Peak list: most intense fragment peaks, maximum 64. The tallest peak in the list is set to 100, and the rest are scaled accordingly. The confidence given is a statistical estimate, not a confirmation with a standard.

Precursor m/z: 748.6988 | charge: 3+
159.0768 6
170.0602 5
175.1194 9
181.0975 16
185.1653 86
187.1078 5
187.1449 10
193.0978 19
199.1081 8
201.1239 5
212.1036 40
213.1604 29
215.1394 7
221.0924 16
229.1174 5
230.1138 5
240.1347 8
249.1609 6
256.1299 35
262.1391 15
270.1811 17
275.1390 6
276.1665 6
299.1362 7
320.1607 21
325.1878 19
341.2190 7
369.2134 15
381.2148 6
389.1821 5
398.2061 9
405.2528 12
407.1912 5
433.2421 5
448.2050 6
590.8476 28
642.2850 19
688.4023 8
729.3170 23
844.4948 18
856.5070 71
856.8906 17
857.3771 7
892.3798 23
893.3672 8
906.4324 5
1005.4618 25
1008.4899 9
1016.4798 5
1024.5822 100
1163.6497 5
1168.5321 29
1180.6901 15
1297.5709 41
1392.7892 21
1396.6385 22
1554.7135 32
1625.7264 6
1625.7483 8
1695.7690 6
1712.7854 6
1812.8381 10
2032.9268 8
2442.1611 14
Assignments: y2 +DK (262.1391), y4 +AD (448.2050), y5 +H[Carbamidomethyl] (642.2850), y6 +S (729.3170), y7 +Y (892.3798), y8 +L (1005.4618), y9 +Y (1168.5321), y10 +E (1297.5709), y11 +V (1396.6385), y13 +GT (1554.7135), y14 +A (1625.7483), y15 +S (1712.7854), y15++ (856.8906), y16++ +V (906.4324), y18++ +GY (1016.4798), b2 +LV (213.1604), b3 +G (270.1811), b4 +Y (433.2421), y15-NH3 (1695.7690), a2 (185.1653), a4 (405.2528), AGT-H2O internal (212.1036), AGT internal (230.1138), VGY internal (320.1607), GYVS internal (407.1912)
Candidates:
#1 LVGYVSAGTVEYLYSH[Carbamidomethyl]ADDK | 90%
Formula: C101H150N24O34
Calculated monoisotopic mass: 2243.0746 Da
Share of listed intensity explained: 47%
Backbone bonds with an ion: 15 of 19
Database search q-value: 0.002
Source protein: Biotin carboxylase (SMACR_09567, A0A8S8ZG96)
Location: 347-366

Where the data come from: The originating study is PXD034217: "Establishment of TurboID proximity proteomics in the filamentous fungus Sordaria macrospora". The sample comes from Sordaria macrospora. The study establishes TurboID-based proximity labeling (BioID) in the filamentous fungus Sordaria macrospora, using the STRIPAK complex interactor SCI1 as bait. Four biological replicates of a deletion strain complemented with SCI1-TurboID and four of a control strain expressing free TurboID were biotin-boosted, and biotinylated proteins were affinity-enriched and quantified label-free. Proteins were digested with trypsin. The mass spectrometer used for acquisition was Q Exactive HF. The peak lists were processed by MaxQuant, which moves fragments of known charge to their 1+ m/z.